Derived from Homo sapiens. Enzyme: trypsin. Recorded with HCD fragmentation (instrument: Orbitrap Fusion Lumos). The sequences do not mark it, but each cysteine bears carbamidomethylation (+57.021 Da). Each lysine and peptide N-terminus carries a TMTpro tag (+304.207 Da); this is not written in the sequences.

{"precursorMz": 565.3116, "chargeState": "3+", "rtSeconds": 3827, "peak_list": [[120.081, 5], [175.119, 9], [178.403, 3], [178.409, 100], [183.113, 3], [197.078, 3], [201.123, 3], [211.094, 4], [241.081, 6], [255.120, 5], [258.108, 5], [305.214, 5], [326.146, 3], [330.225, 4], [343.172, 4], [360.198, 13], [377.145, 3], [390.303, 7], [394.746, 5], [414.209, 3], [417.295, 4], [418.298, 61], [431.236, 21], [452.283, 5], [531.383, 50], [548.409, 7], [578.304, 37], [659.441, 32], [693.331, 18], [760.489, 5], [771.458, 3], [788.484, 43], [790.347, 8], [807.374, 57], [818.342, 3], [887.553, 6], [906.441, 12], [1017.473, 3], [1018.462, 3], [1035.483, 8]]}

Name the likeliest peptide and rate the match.
1. ILQEVNDFAGQR | 0.99

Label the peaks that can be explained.
120.081 is imm. F, 175.119 is y1+, 258.108 is QE internal, 305.214 is whole tag, 343.172 is y3-NH3+, 360.198 is y3+, 377.145 is NDF internal, 390.303 is a1+, 414.209 is y4-NH3+, 418.298 is b1+, 431.236 is y4+, 531.383 is b2+, 578.304 is y5+, 659.441 is b3+, 693.331 is y6+, 760.489 is a4+, 771.458 is b4-NH3+, 788.484 is b4+, 790.347 is y7-NH3+, 807.374 is y7+, 887.553 is b5+, 906.441 is y8+, 1017.473 is y9-H2O+, 1018.462 is y9-NH3+, 1035.483 is y9+

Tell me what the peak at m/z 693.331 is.
The m/z 693.331 peak is y6+, meaning the last 6 residues (DFAGQR), charge 1+.

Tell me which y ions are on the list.
y1, y3, y4, y5, y6, y7, y8 and y9.

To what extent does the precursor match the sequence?
With a calculated m/z of 565.3113, the error comes to +0.6 ppm.

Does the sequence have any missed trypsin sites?
None were missed.